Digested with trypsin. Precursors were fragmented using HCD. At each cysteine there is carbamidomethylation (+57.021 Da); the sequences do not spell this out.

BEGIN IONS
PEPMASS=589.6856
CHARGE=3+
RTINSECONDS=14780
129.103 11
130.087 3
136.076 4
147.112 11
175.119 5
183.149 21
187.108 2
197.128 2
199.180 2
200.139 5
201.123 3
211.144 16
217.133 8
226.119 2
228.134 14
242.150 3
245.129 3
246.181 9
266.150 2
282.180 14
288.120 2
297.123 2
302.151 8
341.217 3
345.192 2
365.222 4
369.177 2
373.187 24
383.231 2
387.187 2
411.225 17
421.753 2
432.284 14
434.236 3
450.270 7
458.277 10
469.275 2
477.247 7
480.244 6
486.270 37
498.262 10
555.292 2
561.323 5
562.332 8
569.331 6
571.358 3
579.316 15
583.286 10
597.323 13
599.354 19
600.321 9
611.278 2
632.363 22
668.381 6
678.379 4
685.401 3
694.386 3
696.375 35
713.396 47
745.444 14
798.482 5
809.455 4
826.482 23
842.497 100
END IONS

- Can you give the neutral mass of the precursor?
  Applying (m/z − 1.00728) × 3 yields 1766.035 Da.

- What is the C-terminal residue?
  Lysine, written K.

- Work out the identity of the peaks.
  147.11  y1 +K
246.18  y2 +V
432.28  y4 +SV
561.32  y5 +E
632.36  y6 +A
745.44  y7 +L
842.50  y8 +P
421.75  y8(2+)
245.13  b2 +PF
302.15  b3 +G
373.19  b4 +A
486.27  b5 +I
599.35  b6 +L
713.40  b7 +N
826.48  b8 +L
129.10  y1-18
130.09  y1-17
696.38  b7-17
809.46  b8-17
217.13  a2
345.19  a4
458.28  a5
571.36  a6
685.40  a7
798.48  a8
183.15  int PL-28
187.11  int SV
197.13  int VP
200.14  int LN-28
211.14  int PL
228.13  int LN
242.15  int GAI
282.18  int PLA
288.12  int AES
341.22  int ILN
387.19  int AESV
411.23  int PLAE
597.32  int PLAESV

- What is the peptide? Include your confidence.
  #1 PFGAILNLVPLAESVVK - 99%

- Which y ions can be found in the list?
  y1, y2, y4, y5, y6, y7 and y8.

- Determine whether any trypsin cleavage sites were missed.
  None.

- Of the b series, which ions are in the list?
  b2, b3, b4, b5, b6, b7 and b8.